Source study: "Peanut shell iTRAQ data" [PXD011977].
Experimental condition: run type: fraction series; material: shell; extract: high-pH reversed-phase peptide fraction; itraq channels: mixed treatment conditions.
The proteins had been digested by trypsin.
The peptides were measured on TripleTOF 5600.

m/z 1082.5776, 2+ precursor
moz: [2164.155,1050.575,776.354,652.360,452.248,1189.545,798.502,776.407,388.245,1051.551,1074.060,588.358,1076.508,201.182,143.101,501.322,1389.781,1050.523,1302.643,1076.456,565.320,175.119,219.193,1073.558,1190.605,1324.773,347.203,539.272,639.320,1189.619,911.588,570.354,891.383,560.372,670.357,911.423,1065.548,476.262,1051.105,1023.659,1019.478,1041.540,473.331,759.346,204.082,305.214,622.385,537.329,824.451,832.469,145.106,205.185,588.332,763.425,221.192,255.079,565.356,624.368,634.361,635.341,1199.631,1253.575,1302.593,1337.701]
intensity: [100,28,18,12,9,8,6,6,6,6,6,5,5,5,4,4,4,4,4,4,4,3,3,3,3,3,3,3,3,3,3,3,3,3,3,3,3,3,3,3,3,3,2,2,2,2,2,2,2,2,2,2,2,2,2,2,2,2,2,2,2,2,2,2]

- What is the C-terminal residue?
  Arginine [R].

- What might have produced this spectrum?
  - (itraq8)-M(ox)LSPLILGQDHYETAR (prob. 0.99)

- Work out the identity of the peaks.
  175.12 -> y(1), 347.20 -> y(3), 639.32 -> y(5), 776.35 -> y(6), 891.38 -> y(7), 1076.46 -> y(9), 1189.55 -> y(10), 1302.64 -> y(11), 452.25 -> b(1), 652.36 -> b(3), 763.43 -> b(11)++, 759.35 -> y(6)-NH3, 634.36 -> b(3)-H2O, 798.50 -> b(5)-CH4SO, 911.59 -> b(6)-CH4SO, 1324.77 -> b(10)-CH4SO, 537.33 -> a(2), 624.37 -> a(3), 1050.58 -> precursor-CH4SO++, 1073.56 -> precursor-H2O++, 1074.06 -> precursor-NH3++, 305.21 -> cleaved tag

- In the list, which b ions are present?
  b1, b3 and b11.

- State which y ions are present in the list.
  y1, y3, y5, y6, y7, y9, y10 and y11.

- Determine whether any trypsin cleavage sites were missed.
  Missed cleavages: none.

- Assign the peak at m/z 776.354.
  The ion y(6) gives the peak at m/z 776.354; it corresponds to the last 6 residues (HYETAR), charge 1+.